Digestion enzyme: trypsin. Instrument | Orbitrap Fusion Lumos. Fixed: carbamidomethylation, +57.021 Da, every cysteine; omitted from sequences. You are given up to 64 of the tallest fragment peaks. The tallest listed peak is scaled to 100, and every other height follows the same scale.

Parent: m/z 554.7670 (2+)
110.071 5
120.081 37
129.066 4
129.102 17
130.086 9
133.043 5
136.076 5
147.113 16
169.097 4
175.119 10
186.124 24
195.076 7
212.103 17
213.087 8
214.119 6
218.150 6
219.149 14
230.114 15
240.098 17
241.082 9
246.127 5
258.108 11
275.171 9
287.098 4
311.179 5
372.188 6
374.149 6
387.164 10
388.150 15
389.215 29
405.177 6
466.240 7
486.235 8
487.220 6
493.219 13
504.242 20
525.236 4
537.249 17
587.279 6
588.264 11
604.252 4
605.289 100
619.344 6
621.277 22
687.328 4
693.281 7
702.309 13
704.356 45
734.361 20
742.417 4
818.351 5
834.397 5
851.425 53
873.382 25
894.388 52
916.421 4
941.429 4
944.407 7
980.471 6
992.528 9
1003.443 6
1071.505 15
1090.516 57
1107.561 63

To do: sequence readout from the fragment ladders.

The precursor, m/z 554.7670 with charge state 2+, has neutral mass 1107.519 Da.

y-ion ladder, read starting at the C-terminus, from H2O plus a proton (19.018):
y1 147.113: +128.095 = K
y2 218.150: +71.037 = A
y3 275.171: +57.021 = G
y4 389.215: +114.044 = N
y? 704.356: +315.141 = a gap that may be E + W (this step gives no order)
y? 851.425: +147.069 = F
y? 980.471: +129.046 = E
Last y -> MH+ (whole peptide): 128.06 = Q

b series, read from the N-terminus, starting from a proton (1.007):
b2 258.108: +257.101 = a gap that may be A + W, or C(+57.02) + P, or E + Q (this step gives no order)
b3 405.177: +147.069 = F
b4 504.242: +99.065 = V
b5 605.289: +101.047 = T

Between the cleavages of b 605.289 and y 389.215, by the precursor mass: 115.03 = D

The assignment is QEFVTDNGAK, and calculation gives its mass as 1107.520 Da.

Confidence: 99%
What each peak is:
147.113  y1
218.150  y2
275.171  y3
389.215  y4
704.356  y7
851.425  y8
980.471  y9
258.108  b2
405.177  b3
504.242  b4
605.289  b5
129.102  y1-H2O
130.086  y1-NH3
372.188  y4-NH3
687.328  y7-NH3
834.397  y8-NH3
240.098  b2-H2O
241.082  b2-NH3
387.164  b3-H2O
388.150  b3-NH3
486.235  b4-H2O
487.220  b4-NH3
587.279  b5-H2O
588.264  b5-NH3
702.309  b6-H2O
944.407  b9-H2O
230.114  a2
129.066  int(GA)
287.098  int(DNG)
120.081  F immonium